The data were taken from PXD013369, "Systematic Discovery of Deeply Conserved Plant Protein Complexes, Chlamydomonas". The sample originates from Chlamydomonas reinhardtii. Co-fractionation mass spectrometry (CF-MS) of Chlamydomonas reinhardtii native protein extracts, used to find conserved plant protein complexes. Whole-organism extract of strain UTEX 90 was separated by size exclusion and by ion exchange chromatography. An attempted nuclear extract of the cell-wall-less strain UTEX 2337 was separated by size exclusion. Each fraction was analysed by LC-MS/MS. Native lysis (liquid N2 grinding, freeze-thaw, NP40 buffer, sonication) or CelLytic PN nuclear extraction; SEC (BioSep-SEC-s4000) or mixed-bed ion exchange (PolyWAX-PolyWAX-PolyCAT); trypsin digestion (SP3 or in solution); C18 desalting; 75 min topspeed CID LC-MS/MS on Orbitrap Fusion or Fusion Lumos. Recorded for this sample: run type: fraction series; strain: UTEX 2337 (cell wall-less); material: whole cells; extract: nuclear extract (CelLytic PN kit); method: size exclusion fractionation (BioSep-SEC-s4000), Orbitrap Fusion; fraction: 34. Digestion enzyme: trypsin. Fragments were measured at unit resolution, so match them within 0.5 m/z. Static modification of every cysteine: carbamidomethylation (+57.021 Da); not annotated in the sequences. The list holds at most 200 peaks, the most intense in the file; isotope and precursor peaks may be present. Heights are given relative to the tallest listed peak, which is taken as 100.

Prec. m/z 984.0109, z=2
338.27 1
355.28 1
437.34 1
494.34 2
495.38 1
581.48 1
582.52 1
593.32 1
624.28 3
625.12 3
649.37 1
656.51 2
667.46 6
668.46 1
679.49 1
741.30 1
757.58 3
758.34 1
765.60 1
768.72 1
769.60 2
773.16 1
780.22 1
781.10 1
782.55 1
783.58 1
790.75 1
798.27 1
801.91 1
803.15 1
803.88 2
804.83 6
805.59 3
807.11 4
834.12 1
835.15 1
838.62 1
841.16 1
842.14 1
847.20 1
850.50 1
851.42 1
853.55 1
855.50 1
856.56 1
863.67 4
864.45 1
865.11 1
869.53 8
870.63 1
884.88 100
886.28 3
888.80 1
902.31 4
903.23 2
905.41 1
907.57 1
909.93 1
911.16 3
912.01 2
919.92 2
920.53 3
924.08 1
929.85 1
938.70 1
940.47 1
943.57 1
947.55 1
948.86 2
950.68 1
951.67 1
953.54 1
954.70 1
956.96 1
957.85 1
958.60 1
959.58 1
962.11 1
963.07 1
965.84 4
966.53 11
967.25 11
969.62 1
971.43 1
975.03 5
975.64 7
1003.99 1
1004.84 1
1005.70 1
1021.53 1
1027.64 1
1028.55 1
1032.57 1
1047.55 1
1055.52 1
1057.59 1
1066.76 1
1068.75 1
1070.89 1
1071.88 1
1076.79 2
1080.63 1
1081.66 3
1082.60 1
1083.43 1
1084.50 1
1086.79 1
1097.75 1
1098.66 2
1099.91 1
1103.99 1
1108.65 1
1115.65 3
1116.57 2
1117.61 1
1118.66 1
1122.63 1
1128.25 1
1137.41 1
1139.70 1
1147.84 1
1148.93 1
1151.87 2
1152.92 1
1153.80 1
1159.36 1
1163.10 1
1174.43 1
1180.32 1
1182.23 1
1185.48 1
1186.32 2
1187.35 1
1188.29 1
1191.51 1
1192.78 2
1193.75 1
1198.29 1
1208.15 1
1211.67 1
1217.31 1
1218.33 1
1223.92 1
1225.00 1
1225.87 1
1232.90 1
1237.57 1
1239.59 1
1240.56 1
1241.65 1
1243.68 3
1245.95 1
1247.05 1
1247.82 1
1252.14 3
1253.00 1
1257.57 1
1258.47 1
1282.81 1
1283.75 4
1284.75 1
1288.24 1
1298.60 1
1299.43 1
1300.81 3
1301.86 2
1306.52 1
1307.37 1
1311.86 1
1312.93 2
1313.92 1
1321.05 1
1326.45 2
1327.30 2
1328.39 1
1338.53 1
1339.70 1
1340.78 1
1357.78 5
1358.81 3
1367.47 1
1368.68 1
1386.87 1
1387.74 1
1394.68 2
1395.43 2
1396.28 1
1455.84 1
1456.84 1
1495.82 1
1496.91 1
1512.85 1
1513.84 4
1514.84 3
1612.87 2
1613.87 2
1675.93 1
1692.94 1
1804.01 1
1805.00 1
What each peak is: 667.46 y_6, 869.53 y_8 +SD, 1115.65 y_10 +MD, 1243.68 y_11 +K, 1357.78 y_12 +N, 1513.84 y_14 +GV, 757.58 y_14^2+, 1612.87 y_15 +V, 807.11 y_15^2+, 863.67 y_16^2+ +I, 1098.66 b_10, 1300.81 b_12 +SD, 1081.66 b_10-NH3, 1283.75 b_12-NH3, 966.53 y_9-H2O or b_9-NH3, 975.03 parent-H2O^2+, 668.46 y_6 13C, 870.63 y_8 13C, 1082.60 b_10-NH3 13C, 1116.57 y_10 13C, 1284.75 b_12-NH3 13C, 1301.86 b_12 13C, 1358.81 y_12 13C, 1514.84 y_14 13C, 1613.87 y_15 13C
Shortlist:
1. QLIVGVNKMDSDTAGYKK (prob. 99%)
Mods: none
Chemical formula: C85H143N23O28S
Calculated mass: 1966.0194 Da
Mass error: -6.2 ppm
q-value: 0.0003
Order taken from the database: Q1-L2, G5-V6, M9-D10, S11-D12, T13-K18